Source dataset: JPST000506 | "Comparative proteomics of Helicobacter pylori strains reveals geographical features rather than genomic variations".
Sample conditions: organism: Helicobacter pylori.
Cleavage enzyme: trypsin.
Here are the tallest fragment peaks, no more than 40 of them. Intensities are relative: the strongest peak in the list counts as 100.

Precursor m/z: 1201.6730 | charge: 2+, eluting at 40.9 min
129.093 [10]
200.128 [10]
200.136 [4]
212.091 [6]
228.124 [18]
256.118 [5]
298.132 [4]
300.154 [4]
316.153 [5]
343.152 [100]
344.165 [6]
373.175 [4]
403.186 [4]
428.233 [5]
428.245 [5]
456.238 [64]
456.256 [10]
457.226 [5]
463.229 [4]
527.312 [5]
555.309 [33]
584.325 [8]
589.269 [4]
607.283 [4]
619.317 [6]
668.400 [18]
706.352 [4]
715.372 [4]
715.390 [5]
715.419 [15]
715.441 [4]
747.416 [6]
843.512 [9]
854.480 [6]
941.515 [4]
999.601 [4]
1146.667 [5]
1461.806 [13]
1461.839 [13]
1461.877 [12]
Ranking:
1) [Carbamidomethyl]-VADLVLWSPAFFGVKPNMIIK: 0.40
2) something unlisted: 0.60
Precursor neutral mass: 2401.331 Da
Ion assignments: 200.136 = a2 | 300.154 = ADL internal | 456.238 = b4 | 555.309 = b5 | 668.400 = b6 | 715.419 = y6 | 843.512 = y7 | 854.480 = b7 | 941.515 = b8 | 999.601 = y9 | 1146.667 = y10 | 1461.839 = y13